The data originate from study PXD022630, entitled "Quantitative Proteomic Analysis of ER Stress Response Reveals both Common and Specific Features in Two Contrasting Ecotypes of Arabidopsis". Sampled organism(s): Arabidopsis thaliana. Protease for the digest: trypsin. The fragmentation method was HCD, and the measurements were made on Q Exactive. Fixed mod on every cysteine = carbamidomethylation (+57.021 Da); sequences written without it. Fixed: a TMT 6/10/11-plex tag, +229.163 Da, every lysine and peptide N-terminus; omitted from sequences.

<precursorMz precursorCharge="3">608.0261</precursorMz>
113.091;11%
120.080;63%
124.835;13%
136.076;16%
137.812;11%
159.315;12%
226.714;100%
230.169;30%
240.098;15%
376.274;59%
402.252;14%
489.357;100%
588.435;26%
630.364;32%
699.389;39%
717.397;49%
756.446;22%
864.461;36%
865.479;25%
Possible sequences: {"TAVESFLEQVLK": "high"}
Mods: only the fixed ones
Formula: C78[13C]8H142N16[15N]2O24
Calculated mass: 1821.0653 Da
Error: -4.9 ppm
Intensity explained: 67%
Bonds covered: 6 of 11
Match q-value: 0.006
Observed mass: 1821.056 Da
Stretches of unproven order: T1-A2, V3-E4, L7-V10
Identified fragments: 120.080 imm. F, 230.169 cleaved tag, 376.274 y1, 402.252 b2, 489.357 y2, 630.364 b4, 699.389 b5-H2O, 717.397 b5, 864.461 b6, 865.479 b6+i